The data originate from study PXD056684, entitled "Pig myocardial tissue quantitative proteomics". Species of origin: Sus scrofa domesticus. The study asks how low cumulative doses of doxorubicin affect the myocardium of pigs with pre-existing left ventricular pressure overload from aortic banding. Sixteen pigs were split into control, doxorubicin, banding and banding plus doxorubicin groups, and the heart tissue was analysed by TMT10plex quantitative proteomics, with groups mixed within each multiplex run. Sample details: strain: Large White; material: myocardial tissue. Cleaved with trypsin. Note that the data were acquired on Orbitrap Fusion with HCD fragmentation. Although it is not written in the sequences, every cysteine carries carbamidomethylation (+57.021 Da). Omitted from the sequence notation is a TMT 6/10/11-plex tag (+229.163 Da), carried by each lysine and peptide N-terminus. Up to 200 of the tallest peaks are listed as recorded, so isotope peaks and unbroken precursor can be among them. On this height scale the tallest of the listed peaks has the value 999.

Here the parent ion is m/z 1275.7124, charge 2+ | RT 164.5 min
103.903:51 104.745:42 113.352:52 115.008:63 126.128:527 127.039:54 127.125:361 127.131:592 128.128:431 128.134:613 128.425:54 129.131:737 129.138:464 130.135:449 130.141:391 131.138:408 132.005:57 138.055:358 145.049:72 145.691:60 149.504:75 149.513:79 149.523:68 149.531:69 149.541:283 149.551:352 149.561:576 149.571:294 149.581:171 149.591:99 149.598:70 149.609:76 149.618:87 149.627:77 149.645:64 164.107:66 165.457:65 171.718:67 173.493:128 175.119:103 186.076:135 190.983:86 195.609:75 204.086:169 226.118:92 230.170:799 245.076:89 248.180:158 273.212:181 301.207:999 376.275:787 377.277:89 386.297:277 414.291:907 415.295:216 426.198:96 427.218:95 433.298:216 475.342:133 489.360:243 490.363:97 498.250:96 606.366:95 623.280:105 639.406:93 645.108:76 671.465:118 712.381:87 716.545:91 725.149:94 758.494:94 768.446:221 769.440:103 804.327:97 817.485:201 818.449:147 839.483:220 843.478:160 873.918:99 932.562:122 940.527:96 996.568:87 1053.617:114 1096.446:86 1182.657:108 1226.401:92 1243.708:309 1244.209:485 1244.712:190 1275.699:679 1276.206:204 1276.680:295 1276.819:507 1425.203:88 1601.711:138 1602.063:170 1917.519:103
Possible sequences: {"ALPQEATIESTAISSSM(ox)VIK": 0.99}
Mods: oxidation on M17; Formula: C105[13C]8H194N24[15N]2O37S; Precursor mass error: +2.9 ppm; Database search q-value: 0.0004
Fragment ions:
126.128: tag reporter
127.125: tag reporter
127.131: tag reporter
128.128: tag reporter
128.134: tag reporter
129.131: tag reporter
129.138: tag reporter
130.135: tag reporter
130.141: tag reporter
131.138: tag reporter
230.170: whole tag
273.212: a1
301.207: b1
376.275: y1
377.277: y1 iso1
386.297: a2
414.291: b2
415.295: b2 iso1
426.198: internal-PQEA
489.360: y2
490.363: y2 iso1
639.406: b4
671.465: y4-CH4SO
758.494: y5-CH4SO
768.446: b5
839.483: b6
932.562: y7-CH4SO
940.527: b7
996.568: y7
1053.617: b8
1182.657: b9
1243.708: precursor-CH4SO++
1244.209: precursor-CH4SO++ iso1
1244.712: precursor-CH4SO++ iso2